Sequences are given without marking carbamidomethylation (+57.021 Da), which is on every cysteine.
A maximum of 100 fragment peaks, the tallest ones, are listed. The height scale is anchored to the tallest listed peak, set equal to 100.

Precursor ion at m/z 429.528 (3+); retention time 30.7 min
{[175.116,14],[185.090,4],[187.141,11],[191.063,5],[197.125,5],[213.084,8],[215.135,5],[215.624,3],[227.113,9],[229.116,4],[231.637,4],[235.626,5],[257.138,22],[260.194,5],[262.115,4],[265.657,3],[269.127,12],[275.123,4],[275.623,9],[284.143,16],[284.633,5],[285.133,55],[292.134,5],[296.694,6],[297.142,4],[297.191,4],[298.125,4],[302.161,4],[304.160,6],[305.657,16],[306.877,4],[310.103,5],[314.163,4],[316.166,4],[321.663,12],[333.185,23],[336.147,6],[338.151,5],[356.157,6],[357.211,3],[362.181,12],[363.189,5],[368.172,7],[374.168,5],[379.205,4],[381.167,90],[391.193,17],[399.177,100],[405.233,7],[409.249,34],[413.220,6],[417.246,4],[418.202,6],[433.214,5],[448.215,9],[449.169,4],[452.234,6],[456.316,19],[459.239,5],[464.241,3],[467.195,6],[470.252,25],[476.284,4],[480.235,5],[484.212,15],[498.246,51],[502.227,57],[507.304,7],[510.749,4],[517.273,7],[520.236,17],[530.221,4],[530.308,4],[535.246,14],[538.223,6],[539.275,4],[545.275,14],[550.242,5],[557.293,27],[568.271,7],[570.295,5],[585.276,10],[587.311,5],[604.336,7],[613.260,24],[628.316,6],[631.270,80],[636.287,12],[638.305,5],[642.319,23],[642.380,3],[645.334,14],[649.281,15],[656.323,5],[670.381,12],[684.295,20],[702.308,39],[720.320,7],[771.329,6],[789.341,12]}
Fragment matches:
b3	399.177
b3-H2O	381.167
y5	631.270
y4	502.227
b2	285.133
b4	498.246
y6	702.308
a4	470.252
y5-H2O	613.260
a2	257.138
y6-H2O	684.295
y3	391.193
b5-H2O^2	284.143
y4-H2O	484.212
y1	175.116
y7	789.341
b5	585.276
y7-H2O	771.329
y2	304.160
a6	628.316
b6-H2O	638.305
b4-H2O	480.235
b5-NH3^2	284.633
b6	656.323
y3-NH3	374.168
Best match: HFNVSAEE[Dehydrated]SER
Match confidence: tentative
Alternatives: HFNVSAE[Dehydrated]ESER, speculative
Positional isomers that this scan does not fully resolve.
From protein: Major capsid protein (gp32, A9J7B7)
Location: 260-270

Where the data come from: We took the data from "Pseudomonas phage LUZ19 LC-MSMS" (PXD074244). The sample derives from Pseudomonas phage LUZ19. Proteins were digested with trypsin. Instrument used: impact II.